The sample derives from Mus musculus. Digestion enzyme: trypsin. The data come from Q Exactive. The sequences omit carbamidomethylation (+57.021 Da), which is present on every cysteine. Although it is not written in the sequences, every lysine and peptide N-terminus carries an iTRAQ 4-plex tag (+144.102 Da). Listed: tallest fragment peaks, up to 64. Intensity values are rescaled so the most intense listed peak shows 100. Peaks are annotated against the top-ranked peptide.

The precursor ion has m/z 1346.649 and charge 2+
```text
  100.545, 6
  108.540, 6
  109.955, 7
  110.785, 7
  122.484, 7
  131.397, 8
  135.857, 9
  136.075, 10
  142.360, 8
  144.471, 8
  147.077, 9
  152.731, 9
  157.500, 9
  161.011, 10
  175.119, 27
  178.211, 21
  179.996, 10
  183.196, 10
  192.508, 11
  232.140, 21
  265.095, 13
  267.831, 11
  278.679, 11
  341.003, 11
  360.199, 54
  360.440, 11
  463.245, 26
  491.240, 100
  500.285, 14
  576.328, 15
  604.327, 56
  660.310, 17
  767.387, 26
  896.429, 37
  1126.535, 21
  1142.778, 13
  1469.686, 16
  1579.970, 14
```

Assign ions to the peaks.
immonium Y = 136.075 | y1 = 175.119 | b1 = 232.140 | b2 = 360.199 | a3 = 463.245 | b3 = 491.240 | y4 = 500.285 | a4 = 576.328 | b4 = 604.327 | y5 = 660.310 | b5 = 767.387 | b6 = 896.429 | y9 = 1126.535

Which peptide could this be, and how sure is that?
1. SQMIYEIIDNSQGFYVCPVER | 99%

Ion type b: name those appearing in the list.
b1, b2, b3, b4, b5 and b6.

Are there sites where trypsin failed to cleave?
It has none.

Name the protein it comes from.
Phosphoserine aminotransferase (Psat1, Q99K85), residues 275 to 295.

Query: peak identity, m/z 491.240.
The ion b3 gives the peak at m/z 491.240; it corresponds to the first 3 residues (SQM), charge 1+.